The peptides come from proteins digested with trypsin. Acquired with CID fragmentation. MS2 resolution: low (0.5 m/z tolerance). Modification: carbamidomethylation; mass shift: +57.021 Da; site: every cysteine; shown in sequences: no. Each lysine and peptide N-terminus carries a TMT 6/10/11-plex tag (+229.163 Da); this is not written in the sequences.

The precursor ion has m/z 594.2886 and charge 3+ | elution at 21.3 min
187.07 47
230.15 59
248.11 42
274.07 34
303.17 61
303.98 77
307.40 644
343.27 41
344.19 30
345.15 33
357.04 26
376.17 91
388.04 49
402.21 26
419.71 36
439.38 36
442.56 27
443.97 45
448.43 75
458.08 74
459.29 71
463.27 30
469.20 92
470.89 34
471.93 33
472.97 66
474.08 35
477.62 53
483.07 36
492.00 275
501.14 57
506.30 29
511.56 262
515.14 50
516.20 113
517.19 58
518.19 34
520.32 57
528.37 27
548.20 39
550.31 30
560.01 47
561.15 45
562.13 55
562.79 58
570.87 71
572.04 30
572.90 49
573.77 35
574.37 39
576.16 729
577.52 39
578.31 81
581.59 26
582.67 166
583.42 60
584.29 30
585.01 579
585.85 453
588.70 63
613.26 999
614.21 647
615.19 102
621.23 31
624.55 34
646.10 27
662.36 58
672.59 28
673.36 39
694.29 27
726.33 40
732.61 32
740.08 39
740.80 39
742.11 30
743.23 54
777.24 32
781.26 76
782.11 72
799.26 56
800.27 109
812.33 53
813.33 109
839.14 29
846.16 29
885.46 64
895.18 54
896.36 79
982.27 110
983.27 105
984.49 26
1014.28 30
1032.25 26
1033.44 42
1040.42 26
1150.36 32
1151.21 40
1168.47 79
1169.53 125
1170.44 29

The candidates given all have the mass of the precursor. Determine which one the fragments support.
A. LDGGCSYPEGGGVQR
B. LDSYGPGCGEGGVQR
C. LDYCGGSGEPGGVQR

(C)
Compare the matched b and y ions: 14 for A, 8 for B and 20 for C.

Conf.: 0.99
Marked peaks: 613.26 -> y6; 576.16 -> b9-H2O++; 307.40 -> y6++; 585.01 -> b9++; 511.56 -> b8-H2O++ or b8-NH3++; 516.20 -> y5; 982.27 -> b7; 1168.47 -> b9; 781.26 -> b4; 303.17 -> y2; 799.26 -> y8; 621.23 -> b3; 402.21 -> y3